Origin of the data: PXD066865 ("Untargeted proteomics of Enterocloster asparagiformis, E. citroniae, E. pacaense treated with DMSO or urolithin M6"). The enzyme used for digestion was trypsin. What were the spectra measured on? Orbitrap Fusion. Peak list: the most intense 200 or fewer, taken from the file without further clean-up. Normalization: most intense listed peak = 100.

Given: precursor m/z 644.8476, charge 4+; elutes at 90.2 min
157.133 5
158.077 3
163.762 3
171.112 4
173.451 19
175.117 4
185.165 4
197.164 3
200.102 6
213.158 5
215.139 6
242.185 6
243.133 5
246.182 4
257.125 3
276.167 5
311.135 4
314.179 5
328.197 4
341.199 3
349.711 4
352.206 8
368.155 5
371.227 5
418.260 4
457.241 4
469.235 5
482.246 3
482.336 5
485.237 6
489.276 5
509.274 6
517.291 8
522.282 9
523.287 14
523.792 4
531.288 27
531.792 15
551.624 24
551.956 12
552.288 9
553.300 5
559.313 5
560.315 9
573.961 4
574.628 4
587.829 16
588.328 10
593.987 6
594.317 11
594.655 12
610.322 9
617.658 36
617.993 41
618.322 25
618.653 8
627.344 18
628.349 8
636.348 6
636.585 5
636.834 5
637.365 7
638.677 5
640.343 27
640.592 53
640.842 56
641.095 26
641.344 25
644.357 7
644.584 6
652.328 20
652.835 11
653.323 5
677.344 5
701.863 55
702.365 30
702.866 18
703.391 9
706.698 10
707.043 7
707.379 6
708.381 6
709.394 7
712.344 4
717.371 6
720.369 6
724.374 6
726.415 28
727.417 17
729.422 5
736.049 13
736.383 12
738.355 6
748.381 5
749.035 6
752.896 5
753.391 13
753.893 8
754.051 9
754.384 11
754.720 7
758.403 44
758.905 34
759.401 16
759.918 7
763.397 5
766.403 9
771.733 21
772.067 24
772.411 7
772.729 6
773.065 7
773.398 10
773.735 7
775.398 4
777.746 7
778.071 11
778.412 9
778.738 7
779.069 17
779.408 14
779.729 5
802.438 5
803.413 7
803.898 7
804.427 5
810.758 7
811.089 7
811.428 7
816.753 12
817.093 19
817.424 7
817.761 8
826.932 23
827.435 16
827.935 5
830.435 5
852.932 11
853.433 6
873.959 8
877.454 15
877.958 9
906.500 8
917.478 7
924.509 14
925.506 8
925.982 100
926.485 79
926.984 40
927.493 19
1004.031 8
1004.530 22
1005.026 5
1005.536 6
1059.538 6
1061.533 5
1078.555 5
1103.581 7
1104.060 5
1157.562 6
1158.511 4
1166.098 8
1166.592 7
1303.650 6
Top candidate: KLEAQGVPTHLVEELNDRETAVK [99%]
Molecular formula: C111H186N32O38 | Mass error: +0.3 ppm | Share of listed intensity explained: 70% | Bond coverage: 17 of 22 | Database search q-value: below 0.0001 | Organism: [Clostridium] asparagiforme
Assigned peaks:
y2: 246.182
y4: 418.260
y6(2+): 352.206
y9(2+): 523.287
y11: 1303.650
y11(2+): 652.328
y12(2+): 701.863
y13(2+): 758.403
y14(2+): 826.932
y14(3+): 551.624
y15(2+): 877.454
y16(2+): 925.982
y16(3+): 617.658
y18(2+): 1004.031
y20(2+): 1103.581
y20(3+): 736.049
y20(4+): 552.288
y21(3+): 779.069
y22(3+): 816.753
b2: 242.185
b3: 371.227
b6: 627.344
b6(2+): 314.179
b7: 726.415
b9: 924.509
b10(2+): 531.288
b11(2+): 587.829
b12(2+): 637.365
b14(2+): 766.403
b19(3+): 720.369
b20(3+): 754.051
b21(2+): 1166.098
b21(3+): 777.746
b22(3+): 810.758
y10-NH3: 1157.562
y16-NH3(2+): 917.478
y19-NH3(2+): 1059.538
b5-NH3: 553.300
b6-NH3: 610.322
b7-NH3: 709.394
b9-H2O: 906.500
b10-H2O(2+): 522.282
parent-H2O(4+): 640.343
parent-NH3(4+): 640.592
int AV: 171.112
int LV-CO: 185.165
int AQ: 200.102
int LV: 213.158
int LE-CO: 215.139
int LE: 243.133
int AQG: 257.125
y9(2+) iso1: 523.792
b10(2+) iso1: 531.792
y14(3+) iso1: 551.956
b11(2+) iso1: 588.328
y16(3+) iso1: 617.993
b6 iso1: 628.349
parent-NH3(4+) iso1: 640.842
parent-NH3(4+) iso2: 641.095
parent-NH3(4+) iso3: 641.344
y11(2+) iso1: 652.835
y12(2+) iso1: 702.365
y12(2+) iso2: 702.866
b7 iso1: 727.417
y20(3+) iso1: 736.383
b20(3+) iso1: 754.384
b20(3+) iso2: 754.720
y13(2+) iso1: 758.905
y13(2+) iso2: 759.401
y21(3+) iso1: 779.408
b22(3+) iso1: 811.089
b22(3+) iso2: 811.428
y22(3+) iso1: 817.093
y22(3+) iso2: 817.424
y22(3+) iso3: 817.761
y14(2+) iso1: 827.435
y14(2+) iso2: 827.935
y15(2+) iso1: 877.958
b9 iso1: 925.506
y16(2+) iso1: 926.485
y16(2+) iso2: 926.984
y16(2+) iso3: 927.493
b21(2+) iso1: 1166.592